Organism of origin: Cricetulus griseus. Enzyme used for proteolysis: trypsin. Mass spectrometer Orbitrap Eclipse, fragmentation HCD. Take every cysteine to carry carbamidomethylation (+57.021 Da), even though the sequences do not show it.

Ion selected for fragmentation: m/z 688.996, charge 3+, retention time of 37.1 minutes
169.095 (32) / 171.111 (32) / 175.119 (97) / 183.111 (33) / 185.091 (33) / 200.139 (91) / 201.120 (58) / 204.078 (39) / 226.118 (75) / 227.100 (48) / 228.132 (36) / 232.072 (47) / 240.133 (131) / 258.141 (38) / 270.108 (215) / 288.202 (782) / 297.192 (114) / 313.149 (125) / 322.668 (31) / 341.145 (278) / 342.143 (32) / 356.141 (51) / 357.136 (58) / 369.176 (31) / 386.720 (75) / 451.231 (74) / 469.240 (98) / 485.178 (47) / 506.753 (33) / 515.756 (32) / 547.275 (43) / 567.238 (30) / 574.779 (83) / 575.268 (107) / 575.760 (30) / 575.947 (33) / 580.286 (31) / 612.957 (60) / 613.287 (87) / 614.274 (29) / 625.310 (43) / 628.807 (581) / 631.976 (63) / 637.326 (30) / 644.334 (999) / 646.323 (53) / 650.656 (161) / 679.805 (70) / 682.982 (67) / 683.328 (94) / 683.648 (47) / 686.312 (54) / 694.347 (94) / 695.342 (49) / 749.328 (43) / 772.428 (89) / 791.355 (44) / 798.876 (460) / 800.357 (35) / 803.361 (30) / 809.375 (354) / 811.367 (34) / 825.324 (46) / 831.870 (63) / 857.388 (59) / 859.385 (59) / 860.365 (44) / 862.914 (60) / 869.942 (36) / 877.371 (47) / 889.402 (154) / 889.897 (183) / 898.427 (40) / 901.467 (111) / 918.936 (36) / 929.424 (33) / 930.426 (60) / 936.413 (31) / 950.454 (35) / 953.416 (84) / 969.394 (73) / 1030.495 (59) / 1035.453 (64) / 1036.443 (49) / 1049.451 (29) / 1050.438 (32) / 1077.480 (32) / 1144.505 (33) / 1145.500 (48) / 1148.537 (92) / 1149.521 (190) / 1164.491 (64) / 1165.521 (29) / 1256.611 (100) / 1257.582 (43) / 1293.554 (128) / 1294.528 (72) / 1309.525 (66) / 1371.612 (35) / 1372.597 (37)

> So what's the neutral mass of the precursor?
Using (m/z − 1.00728) × 3, the mass is 2063.966 Da.

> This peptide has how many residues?
The peptide is 19 residues long.

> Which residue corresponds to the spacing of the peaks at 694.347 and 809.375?
Gap of 115.028 observed, consistent with residue mass 115.027 for aspartate (D).

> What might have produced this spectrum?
{"DGPAKPQDPEEEKPGSDLR": "near certain"}

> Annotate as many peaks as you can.
175.119: y1+, 288.202: y2+, 547.275: y5+, 644.334: y6+, 322.668: y6++, 772.428: y7+, 386.720: y7++, 901.467: y8+, 515.756: y9++, 580.286: y10++, 1256.611: y11+, 628.807: y11++, 1371.612: y12+, 686.312: y12++, 798.876: y14++, 862.914: y15++, 898.427: y16++, 650.656: y18+++, 270.108: b3+, 341.145: b4+, 469.240: b5+, 694.347: b7+, 809.375: b8+, 1293.554: b12+, 831.870: b16++, 889.402: b17++, 506.753: y9-H2O++, 451.231: b5-H2O+, 226.118: b5-H2O++, 791.355: b8-H2O+, 313.149: a4+, 683.328: precursor-NH3+++, 169.095: internal PA, 200.139: internal AK, 227.100: internal PE, 297.192: internal PAK, 356.141: internal PEE, 357.136: internal PGSD, 567.238: internal PQDPE, 637.326: internal PAKPQD, 889.897: b17++ isotope